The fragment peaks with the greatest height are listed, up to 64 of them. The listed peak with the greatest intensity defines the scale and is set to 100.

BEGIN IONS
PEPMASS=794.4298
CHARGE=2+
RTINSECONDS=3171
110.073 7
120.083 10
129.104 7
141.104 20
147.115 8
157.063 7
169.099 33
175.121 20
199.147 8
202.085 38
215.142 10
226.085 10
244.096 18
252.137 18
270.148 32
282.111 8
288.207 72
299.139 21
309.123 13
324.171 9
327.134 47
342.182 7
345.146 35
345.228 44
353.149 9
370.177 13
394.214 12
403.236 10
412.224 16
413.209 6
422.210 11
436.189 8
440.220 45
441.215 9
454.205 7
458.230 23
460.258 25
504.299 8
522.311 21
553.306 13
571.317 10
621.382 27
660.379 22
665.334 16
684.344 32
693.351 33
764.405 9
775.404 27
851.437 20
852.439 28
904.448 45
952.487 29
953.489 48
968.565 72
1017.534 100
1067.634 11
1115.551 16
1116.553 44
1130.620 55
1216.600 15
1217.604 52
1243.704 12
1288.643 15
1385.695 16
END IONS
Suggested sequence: ENTLILEDSIN[Deamidated]GIR, 99%
Mods: deamidation on N11
Calculated mass: 1586.8152 Da
Bond coverage: 11 of 13
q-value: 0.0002
Peak annotations: y1 175.12, y2 288.21, y3 345.23, y4 460.26, y6 660.38, y7 775.40, y8 904.45, y9 1017.53, y10 1130.62, y11 1243.70, b2 244.10, b3 345.15, b4 458.23, b5 571.32, b2-H2O 226.09, b3-H2O 327.13, b4-H2O 440.22, b5-H2O 553.31, int. TL 215.14

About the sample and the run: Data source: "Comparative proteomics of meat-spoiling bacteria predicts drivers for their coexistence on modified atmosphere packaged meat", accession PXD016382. The sample: material: bacterial cells; medium: meat simulation medium; time: exponential growth phase. Peptides were produced with trypsin as the protease. MS/MS on Q Exactive HF-X, fragmentation by HCD.